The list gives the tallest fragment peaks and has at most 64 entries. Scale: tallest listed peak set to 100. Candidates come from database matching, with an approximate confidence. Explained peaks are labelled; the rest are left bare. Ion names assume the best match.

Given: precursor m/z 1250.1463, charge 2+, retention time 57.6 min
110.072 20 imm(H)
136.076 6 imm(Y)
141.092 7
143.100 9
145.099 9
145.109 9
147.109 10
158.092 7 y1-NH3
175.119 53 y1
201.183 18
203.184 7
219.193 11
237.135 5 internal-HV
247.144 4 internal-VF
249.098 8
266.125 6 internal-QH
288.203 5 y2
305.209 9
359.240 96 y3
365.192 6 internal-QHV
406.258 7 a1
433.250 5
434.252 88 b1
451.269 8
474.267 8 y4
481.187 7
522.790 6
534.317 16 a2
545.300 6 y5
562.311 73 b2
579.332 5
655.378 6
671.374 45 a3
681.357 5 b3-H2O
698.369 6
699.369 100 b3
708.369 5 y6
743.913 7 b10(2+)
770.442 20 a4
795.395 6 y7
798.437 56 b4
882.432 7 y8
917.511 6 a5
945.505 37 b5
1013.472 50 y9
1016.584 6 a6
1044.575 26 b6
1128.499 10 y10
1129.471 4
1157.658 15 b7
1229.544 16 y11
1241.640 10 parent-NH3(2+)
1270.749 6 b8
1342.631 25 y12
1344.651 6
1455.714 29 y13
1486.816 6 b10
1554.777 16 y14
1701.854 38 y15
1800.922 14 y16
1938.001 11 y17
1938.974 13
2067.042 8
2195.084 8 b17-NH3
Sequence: [iTRAQ8plex]-EQHVFVILTDMSSYADALR - 99%
Modifications: an iTRAQ 8-plex tag on the N-terminus; Calculated monoisotopic mass: 2498.2782 Da; Mass error: -0.1 ppm; Matched intensity: 85%; Cleavages seen: 18 of 18; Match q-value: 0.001; Neutral mass: 2498.278 Da; Residues the ladder does not order: none

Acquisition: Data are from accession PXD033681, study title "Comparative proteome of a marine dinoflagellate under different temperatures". Origin (species): Prorocentrum donghaiense. Recorded for this sample: material: cells; medium: K medium in filtered seawater (30 psu); itraq mix: 19, 22, 25 and 28 °C, two biological replicates each. Digested with trypsin. The fragmentation method was HCD, and the measurements were made on Q Exactive.